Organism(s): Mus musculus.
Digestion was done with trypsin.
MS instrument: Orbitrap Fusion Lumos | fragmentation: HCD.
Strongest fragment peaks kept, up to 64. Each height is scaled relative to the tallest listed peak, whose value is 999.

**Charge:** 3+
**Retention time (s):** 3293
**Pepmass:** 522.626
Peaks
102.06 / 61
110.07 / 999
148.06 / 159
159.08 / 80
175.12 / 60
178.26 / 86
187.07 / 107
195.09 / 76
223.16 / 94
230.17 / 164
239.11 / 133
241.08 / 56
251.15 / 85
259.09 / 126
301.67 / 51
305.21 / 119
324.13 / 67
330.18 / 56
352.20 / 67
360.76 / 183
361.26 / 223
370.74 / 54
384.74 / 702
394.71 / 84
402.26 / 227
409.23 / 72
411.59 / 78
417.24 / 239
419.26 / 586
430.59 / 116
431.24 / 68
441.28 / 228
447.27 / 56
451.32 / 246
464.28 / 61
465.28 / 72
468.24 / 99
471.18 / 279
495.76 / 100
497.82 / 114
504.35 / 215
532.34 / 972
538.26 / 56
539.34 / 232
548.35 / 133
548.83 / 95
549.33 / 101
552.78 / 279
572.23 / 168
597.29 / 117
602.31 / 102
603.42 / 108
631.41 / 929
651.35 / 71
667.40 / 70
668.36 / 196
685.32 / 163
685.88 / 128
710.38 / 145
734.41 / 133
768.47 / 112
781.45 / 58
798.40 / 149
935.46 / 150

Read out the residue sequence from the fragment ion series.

Neutral mass 1564.856 Da (precursor m/z 522.626, 3+).

y series (read from the C-terminus; start 19.018, water plus a proton):
y1 148.06: +129.04 = E
y ion 471.18: +323.12 = maybe H + W; order not shown
y ion 572.23: +101.05 = T
y ion 685.32: +113.09 = L/I
y ion 798.40: +113.08 = L/I
y ion 935.46: +137.06 = H
The last y ion falls 630.40 short of MH+, which corresponds to a stretch that the mass alone does not identify

b-ion series, N-terminus onward, starting at 1.007 (a proton):
b1 419.26: +418.25 = N with the terminal +304.21
b2 532.34: +113.08 = L/I
b3 631.41: +99.07 = V
b4 768.47: +137.06 = H

Together the steps give [TMTpro]-NLVHLLT<323.12>E, with each open stretch written as its mass. L stands for leucine or isoleucine, which have the same mass.

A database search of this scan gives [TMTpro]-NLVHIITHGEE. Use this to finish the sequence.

323.12: HGE, 323.123 by calculation
Total: 1564.853 Da calculated, 1564.856 Da from the precursor.

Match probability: 99%
Fragment matches: Imm-E = 102.06 | Imm-H = 110.07 | y1 = 148.06 | internal-GE-CO = 159.08 | internal-GE = 187.07 | internal-HG = 195.09 | internal-HI-CO = 223.16 | internal-TH = 239.11 | internal-HI = 251.15 | y2-H2O = 259.09 | intact tag = 305.21 | internal-HGE = 324.13 | internal-ITH = 352.20 | b4²⁺ = 384.74 | b1 = 419.26 | b5²⁺ = 441.28 | internal-HIIT = 465.28 | y8²⁺ = 468.24 | y4 = 471.18 | b6²⁺ = 497.82 | a2 = 504.35 | b2 = 532.34 | b7-H2O²⁺ = 539.34 | b7²⁺ = 548.35 | y5 = 572.23 | a3 = 603.42 | b3 = 631.41 | y6 = 685.32 | b4 = 768.47 | y7 = 798.40 | y8 = 935.46